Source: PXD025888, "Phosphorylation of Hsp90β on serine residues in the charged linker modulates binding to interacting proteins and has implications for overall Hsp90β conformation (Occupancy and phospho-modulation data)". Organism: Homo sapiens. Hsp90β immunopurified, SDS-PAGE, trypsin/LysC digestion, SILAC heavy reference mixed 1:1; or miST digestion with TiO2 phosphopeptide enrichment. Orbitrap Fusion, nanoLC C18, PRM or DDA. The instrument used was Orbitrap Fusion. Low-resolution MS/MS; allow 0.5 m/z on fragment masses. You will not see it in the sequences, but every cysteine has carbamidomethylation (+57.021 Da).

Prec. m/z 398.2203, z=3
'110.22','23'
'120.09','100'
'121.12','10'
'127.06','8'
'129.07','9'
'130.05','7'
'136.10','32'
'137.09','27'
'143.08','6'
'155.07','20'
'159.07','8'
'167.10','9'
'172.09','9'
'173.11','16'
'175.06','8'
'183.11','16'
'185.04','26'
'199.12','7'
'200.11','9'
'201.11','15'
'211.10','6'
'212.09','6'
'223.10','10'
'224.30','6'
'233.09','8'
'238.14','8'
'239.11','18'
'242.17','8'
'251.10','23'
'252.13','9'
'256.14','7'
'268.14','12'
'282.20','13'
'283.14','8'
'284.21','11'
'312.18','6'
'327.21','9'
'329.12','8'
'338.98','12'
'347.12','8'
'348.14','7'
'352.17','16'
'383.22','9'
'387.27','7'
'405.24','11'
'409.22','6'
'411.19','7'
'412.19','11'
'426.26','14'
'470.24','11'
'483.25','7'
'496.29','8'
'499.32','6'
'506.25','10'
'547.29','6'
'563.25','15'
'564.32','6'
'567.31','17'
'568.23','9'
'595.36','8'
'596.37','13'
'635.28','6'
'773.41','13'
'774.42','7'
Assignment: FGNTPLHVAAR[Label:13C(6)15N(4)] (confidence 99%)
PTMs: a heavy SILAC label on R11; Calculated mass: 1191.6388 Da; Precursor mass error: +0.2 ppm; Matched intensity: 34%; Backbone bonds with an ion: 7 of 10; Protein match: Serine/threonine-protein phosphatase 6 regulatory ankyrin repeat subunit C (ANKRD52, Q8NB46); Neutral mass: 1191.639 Da; Residues whose order the peaks leave open: F1-T4
Annotation:
immonium F: 120.09
y(1)-H2O: 167.10
y(1): 185.04
y(2)-H2O: 238.14
y(2)-NH3: 239.11
y(2): 256.14
y(5)++: 282.20
y(3): 327.21
y(6)++: 338.98
y(7)++: 387.27
y(4)-NH3: 409.22
y(4): 426.26
y(5): 563.25
y(5) M+1: 564.32
y(7): 773.41
y(7) M+1: 774.42